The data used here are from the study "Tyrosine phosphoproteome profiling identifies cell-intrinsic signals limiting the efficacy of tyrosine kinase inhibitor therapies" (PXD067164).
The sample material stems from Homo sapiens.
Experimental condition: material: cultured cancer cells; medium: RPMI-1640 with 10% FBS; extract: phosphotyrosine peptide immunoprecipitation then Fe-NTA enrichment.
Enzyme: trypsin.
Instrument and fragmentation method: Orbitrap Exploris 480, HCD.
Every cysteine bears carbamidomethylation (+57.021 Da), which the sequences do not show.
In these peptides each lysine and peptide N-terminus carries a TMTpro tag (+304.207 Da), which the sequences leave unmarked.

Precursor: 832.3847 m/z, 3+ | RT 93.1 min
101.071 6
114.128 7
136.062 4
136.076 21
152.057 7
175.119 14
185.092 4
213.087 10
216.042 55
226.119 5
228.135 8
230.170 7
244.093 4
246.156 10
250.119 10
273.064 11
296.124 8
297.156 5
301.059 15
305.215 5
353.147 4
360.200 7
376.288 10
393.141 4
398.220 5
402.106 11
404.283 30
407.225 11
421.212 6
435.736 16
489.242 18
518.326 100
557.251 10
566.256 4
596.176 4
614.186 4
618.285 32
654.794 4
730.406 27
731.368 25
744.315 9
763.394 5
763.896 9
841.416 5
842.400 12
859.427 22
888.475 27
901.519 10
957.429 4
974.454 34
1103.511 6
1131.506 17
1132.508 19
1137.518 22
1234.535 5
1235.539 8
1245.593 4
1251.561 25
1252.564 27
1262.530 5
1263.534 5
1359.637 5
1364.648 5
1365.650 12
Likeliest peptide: VNPDTGY[Phospho]INYDQLEENAR - 80%; or VNPDT[Phospho]GYINYDQLEENAR - 15%
Positional isomers that this scan does not fully resolve.
Protein's organism: Homo sapiens
Peaks accounted for, assuming the first: y1+ = 175.12 | y2+ = 246.16 | y3+ = 360.20 | y4+ = 489.24 | y5+ = 618.29 | y6+ = 731.37 | y7+ = 859.43 | y8+ = 974.45 | y9+ = 1137.52 | y10+ = 1251.56 | y11+ = 1364.65 | b1+ = 404.28 | b2+ = 518.33 | b4+ = 730.41 | b6+ = 888.48 | b7+ = 1131.51 | y7-H2O+ = 841.42 | y7-NH3+ = 842.40 | y7-H2O++ = 421.21 | y8-NH3+ = 957.43 | y10-NH3+ = 1234.54 | a1+ = 376.29 | a7+ = 1103.51 | internal PD-CO = 185.09 | internal PD = 213.09 | internal IN = 228.14 | internal DQ = 244.09 | internal GY[Phospho]-CO = 273.06 | internal GY[Phospho] = 301.06 | internal NYD = 393.14 | internal TGY[Phospho] = 402.11 | internal PDTGY[Phospho] = 614.19 | imm(Q) = 101.07 | imm(Y) = 136.08 | imm(Y(ph)) = 216.04 | intact tag = 305.22 | b7+ 13C = 1132.51 | y10-NH3+ 13C = 1235.54 | y10+ 13C = 1252.56